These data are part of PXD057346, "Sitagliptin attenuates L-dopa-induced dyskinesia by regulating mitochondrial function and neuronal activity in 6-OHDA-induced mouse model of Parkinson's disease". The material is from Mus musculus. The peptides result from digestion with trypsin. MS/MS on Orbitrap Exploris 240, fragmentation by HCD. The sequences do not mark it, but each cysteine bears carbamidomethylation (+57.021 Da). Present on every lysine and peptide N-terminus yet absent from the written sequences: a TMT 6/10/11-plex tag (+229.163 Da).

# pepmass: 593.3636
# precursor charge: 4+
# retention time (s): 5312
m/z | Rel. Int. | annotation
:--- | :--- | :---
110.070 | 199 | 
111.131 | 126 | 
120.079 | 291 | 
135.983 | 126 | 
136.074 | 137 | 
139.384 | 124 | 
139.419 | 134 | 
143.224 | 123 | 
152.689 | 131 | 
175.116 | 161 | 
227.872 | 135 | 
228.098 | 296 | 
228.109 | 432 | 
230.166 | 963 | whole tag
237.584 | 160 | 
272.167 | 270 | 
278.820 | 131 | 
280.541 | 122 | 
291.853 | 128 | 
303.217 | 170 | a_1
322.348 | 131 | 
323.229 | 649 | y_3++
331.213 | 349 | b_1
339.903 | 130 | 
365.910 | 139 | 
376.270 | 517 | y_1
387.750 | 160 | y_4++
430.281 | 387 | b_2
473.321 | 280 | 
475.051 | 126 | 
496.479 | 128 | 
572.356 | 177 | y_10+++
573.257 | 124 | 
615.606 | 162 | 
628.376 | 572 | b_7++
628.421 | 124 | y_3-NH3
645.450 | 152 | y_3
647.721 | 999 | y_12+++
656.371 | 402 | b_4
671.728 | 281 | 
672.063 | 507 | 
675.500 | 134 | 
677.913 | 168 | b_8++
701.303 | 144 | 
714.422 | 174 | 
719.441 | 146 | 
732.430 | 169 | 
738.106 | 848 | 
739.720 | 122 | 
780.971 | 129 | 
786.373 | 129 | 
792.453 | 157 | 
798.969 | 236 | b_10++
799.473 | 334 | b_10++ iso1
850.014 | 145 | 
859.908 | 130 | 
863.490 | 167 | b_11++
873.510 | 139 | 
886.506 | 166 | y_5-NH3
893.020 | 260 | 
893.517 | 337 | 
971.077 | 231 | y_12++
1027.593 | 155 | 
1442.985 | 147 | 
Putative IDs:
#1 TVPEIEKVIEELRK	0.99
Mods: only the fixed ones
Molecular formula: C99[13C]12H191N22[15N]3O30
Calculated monoisotopic mass: 2369.4502 Da
Matched intensity: 44%
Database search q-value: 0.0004
From protein: General transcription and DNA repair factor IIH helicase subunit XPD (Ercc2, O08811)
Residues: 76-89
Species: Mus musculus
Neutral mass: 2369.425 Da